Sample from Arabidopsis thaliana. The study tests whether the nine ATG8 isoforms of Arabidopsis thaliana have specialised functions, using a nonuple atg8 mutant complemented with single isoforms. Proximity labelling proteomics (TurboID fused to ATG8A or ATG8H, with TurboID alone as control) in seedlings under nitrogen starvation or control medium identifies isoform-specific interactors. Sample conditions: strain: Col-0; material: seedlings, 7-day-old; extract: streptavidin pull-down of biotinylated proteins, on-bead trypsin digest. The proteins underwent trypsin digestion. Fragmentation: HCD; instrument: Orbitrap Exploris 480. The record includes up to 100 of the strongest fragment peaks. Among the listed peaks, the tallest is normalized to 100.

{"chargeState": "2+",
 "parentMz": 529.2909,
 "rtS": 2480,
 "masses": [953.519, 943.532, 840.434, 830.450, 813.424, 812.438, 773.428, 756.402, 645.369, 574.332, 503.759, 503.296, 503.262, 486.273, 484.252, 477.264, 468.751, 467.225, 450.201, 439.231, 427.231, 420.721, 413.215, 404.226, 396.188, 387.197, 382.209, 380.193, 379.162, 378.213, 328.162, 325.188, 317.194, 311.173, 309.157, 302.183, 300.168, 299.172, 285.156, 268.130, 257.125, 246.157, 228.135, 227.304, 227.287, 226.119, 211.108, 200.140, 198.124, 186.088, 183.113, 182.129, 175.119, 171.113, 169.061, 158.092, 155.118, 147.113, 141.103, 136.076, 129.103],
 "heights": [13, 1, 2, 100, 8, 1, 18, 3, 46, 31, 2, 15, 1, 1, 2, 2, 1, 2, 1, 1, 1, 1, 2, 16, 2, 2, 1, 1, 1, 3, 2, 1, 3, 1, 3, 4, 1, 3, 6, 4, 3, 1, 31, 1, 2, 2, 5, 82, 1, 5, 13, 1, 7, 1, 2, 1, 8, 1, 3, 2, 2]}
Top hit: NLGQAAVSAAR (very strong, 99%)
Elemental formula: C43H76N16O15
Calculated mass: 1056.5676 Da
Mass error: -0.3 ppm
Share of listed intensity explained: 84%
Bonds covered: 10 of 10
Termini: one end was not made by the enzyme
Order taken from the database: none
Ions assigned:
175.119  y1
246.157  y2
317.194  y3
404.226  y4
503.296  y5
574.332  y6
645.369  y7
773.428  y8
830.450  y9
943.532  y10
228.135  b2
285.156  b3
413.215  b4
484.252  b5
158.092  y1-NH3
300.168  y3-NH3
387.197  y4-NH3
486.273  y5-NH3
756.402  y8-NH3
378.213  y8-H2O 2+
813.424  y9-NH3
211.108  b2-NH3
268.130  b3-NH3
396.188  b4-NH3
467.225  b5-NH3
200.140  a2
171.113  internal-LG
186.088  internal-GQ
257.125  internal-GQA
299.172  internal-LGQ
328.162  internal-GQAA